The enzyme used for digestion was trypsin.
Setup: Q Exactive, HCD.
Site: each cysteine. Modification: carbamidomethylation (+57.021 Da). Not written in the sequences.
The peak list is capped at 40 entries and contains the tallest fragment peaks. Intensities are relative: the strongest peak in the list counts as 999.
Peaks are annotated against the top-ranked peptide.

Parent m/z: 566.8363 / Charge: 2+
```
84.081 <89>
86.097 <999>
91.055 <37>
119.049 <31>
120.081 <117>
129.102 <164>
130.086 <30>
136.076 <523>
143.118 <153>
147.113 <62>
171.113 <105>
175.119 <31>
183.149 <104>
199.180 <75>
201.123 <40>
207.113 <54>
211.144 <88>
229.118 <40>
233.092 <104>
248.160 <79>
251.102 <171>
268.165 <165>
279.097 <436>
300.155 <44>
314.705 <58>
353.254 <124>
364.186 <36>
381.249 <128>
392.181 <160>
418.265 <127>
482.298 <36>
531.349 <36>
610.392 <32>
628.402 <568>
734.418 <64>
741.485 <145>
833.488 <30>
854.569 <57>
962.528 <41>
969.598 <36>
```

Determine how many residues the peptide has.
Peptide length = 10 residues.

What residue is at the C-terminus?
Residue: lysine (K).

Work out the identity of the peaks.
y(1)+ +K 147.11
y(2)+ +T 248.16
y(4)+ +GI 418.27
y(5)+ +I 531.35
y(6)+ +P 628.40
y(6)++ 314.71
y(7)+ +I 741.49
y(8)+ +I 854.57
y(9)+ +D 969.60
b(2)+ +YD 279.10
b(3)+ +I 392.18
y(1)-H2O+ 129.10
y(1)-NH3+ 130.09
y(6)-H2O+ 610.39
a(2)+ 251.10
a(3)+ 364.19
internal-IG-CO 143.12
internal-IG 171.11
internal-IP-CO 183.15
internal-DI-CO 201.12
internal-IP 211.14
internal-DI 229.12
internal-PIG 268.17
internal-IPIG 381.25
internal-PIGIT 482.30
Imm-K-NH3 84.08
Imm-L/I 86.10
Imm-Y 136.08

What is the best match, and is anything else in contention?
YDIIPIGITK
Assignment confidence: 0.99
Competing matches: none close

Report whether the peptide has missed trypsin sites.
Zero missed sites.

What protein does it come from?
D-alanine--D-alanine ligase (ddl, F4LU35, Tepidanaerobacter acetatoxydans), residues 36 to 45.

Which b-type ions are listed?
b2 and b3.